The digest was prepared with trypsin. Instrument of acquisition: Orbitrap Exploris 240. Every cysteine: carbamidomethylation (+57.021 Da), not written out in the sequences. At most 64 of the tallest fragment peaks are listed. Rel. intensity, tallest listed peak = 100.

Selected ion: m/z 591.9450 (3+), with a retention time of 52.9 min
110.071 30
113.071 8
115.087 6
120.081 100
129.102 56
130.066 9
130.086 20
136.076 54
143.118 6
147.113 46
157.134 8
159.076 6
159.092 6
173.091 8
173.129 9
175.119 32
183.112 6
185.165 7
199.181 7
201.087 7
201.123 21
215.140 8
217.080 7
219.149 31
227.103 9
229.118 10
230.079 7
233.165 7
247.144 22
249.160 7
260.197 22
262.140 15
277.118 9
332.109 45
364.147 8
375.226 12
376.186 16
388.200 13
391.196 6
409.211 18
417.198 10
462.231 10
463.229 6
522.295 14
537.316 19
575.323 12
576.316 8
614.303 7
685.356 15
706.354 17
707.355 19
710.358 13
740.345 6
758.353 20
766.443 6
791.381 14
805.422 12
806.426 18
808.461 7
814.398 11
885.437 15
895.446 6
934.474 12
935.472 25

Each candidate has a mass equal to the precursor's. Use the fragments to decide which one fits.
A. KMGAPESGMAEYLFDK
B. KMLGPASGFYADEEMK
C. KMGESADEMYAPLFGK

Answer A: KMGAPESGMAEYLFDK.

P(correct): 0.99
Assignments: 120.081 = imm F | 129.102 = y(1)-H2O | 136.076 = imm Y | 147.113 = y(1) | 758.353 = b(8) | 130.086 = y(1)-NH3 | 409.211 = y(3) | 262.140 = y(2) | 885.437 = y(7) | 685.356 = y(5) | 522.295 = y(4) | 388.200 = b(4) | 814.398 = y(6) | 614.303 = b(6) | 391.196 = y(3)-H2O | 740.345 = b(8)-H2O
Likely also present: VFEVMLATDR [z=2] - 175.119 = y(1) | 247.144 = b(2) | 376.186 = b(3) | 462.231 = y(4) | 706.354 = y(6) | 805.422 = y(7) | 934.474 = y(8)